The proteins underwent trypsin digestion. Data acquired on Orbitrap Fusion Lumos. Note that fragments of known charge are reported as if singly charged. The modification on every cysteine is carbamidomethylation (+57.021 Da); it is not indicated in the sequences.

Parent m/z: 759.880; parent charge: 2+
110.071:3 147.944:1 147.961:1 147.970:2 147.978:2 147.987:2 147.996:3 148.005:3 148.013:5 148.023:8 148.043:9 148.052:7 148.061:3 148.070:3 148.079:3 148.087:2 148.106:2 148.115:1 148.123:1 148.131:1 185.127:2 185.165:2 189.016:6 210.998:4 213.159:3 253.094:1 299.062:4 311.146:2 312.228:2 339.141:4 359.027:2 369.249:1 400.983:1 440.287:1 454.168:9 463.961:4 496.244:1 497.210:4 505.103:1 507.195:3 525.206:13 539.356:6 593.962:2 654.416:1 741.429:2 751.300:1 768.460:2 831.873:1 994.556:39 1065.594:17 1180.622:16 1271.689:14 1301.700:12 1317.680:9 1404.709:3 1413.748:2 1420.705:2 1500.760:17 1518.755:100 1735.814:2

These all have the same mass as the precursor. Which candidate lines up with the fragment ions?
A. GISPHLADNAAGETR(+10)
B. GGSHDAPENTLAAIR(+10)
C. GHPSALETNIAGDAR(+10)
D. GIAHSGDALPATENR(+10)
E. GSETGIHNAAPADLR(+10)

Answer: B

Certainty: 99%
Peak labels: 1518.76 -> p | 994.56 -> y_9 | 1065.59 -> y_10 | 1180.62 -> y_11 | 525.21 -> b_6 | 1317.68 -> y_12 | 454.17 -> b_5 | 497.21 -> a_6 | 339.14 -> b_4 | 1404.71 -> y_13 | 507.20 -> b_6-H2O | 110.07 -> imm H | 185.13 -> y_1 | 311.15 -> a_4 | 768.46 -> y_7 | 654.42 -> y_6 | 440.29 -> y_4 | 369.25 -> y_3 | 751.30 -> b_8